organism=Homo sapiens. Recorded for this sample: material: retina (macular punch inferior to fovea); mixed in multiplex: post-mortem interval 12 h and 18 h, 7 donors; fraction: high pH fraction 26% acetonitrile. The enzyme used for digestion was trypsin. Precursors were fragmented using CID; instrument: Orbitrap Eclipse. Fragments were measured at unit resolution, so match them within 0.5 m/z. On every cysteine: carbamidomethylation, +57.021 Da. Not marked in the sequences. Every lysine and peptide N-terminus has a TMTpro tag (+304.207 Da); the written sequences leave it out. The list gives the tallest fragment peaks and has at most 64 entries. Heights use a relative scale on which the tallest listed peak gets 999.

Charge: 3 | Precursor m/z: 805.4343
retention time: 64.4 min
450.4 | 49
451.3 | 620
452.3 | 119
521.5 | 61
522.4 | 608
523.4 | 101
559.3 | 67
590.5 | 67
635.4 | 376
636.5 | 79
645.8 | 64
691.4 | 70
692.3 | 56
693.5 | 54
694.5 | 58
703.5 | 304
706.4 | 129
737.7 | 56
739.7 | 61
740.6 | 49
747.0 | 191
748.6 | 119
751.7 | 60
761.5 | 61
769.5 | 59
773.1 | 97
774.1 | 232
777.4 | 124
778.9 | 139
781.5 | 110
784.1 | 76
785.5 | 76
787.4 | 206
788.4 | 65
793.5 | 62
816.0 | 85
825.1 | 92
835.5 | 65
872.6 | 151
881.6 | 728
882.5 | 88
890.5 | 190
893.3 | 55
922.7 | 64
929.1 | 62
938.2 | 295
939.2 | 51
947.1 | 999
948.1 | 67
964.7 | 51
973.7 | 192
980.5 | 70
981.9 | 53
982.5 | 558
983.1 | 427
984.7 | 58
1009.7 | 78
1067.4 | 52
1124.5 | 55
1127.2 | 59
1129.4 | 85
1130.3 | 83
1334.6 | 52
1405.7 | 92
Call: AEDADSSSGPLASSSLLAK
Conf.: 0.99
Molecular formula: C90[13C]14H174N22[15N]4O38
Error: -0.9 ppm
Explained intensity: 67%
Bond coverage: 13 of 18
Species: Homo sapiens
Stretches of unproven order: A1-A4, D5-S6, P10-L11
Identified fragments: 451.3: y1 | 452.3: y1 isotope | 522.4: y2 | 523.4: y2 isotope | 635.4: y3 | 636.5: y3 isotope | 691.4: b4 | 694.5: b12-18^2+ | 703.5: b12^2+ | 747.0: b13^2+ | 748.6: y4 | 761.5: y13^2+ | 781.5: b14-18^2+ | 825.1: b15-18^2+ | 835.5: y5 | 881.6: b16-18^2+ | 890.5: b16^2+ | 893.3: b6 | 922.7: y6 | 938.2: b17-18^2+ | 947.1: b17^2+ | 973.7: b18-18^2+ | 980.5: b7 | 982.5: b18^2+ | 1009.7: y7 | 1067.4: b8 | 1124.5: b9 | 1334.6: b11 | 1405.7: b12